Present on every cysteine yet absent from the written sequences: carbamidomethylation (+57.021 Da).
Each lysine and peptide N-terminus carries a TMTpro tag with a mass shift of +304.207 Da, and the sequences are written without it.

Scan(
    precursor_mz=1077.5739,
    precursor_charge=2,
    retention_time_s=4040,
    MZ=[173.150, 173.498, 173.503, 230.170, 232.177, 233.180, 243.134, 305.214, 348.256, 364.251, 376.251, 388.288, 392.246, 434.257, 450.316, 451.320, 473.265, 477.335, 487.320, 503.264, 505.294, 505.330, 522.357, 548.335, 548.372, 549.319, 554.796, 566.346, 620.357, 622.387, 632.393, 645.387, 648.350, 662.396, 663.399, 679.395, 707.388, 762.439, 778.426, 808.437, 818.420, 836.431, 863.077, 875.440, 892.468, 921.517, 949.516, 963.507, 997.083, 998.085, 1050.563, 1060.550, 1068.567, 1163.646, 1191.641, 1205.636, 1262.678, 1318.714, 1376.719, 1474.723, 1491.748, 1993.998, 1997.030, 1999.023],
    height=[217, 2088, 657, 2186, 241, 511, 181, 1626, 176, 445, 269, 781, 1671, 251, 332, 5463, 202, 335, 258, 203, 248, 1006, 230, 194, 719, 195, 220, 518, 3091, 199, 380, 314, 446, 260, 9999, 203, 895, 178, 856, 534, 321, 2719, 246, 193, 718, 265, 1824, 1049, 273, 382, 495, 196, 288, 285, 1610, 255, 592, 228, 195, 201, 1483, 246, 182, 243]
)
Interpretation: SLDSELEIANDPDK - confident, 99%
Calculated mass: 2153.1349 Da; Mass error: -0.8 ppm; Matched intensity: 75%; Backbone bonds with an ion: 12 of 13; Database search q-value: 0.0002; Neutral mass: 2153.133 Da
Fragment assignments: 243.13: internal EL, 305.21: whole tag, 364.25: a1, 392.25: b1, 451.32: y1, 477.34: a2, 487.32: b2-H2O, 505.33: b2, 548.34: y2-H2O, 549.32: y2-NH3, 566.35: y2, 620.36: b3, 645.39: y3-H2O, 663.40: y3, 679.40: a4, 707.39: b4, 778.43: y4, 808.44: a5, 818.42: b5-H2O, 836.43: b5, 875.44: y5-NH3, 892.47: y5, 921.52: a6, 949.52: b6, 963.51: y6, 1060.55: b7-H2O, 1068.57: precursor-H2O^2, 1163.65: a8, 1191.64: b8, 1205.64: y8, 1262.68: b9, 1318.71: y9, 1376.72: b10, 1474.72: b11-NH3, 1491.75: b11

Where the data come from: The sample was obtained from Rattus norvegicus. Conditions of this sample: material: whole brain. The proteins were cleaved with trypsin. Fragmentation by HCD; spectra measured on Orbitrap Fusion.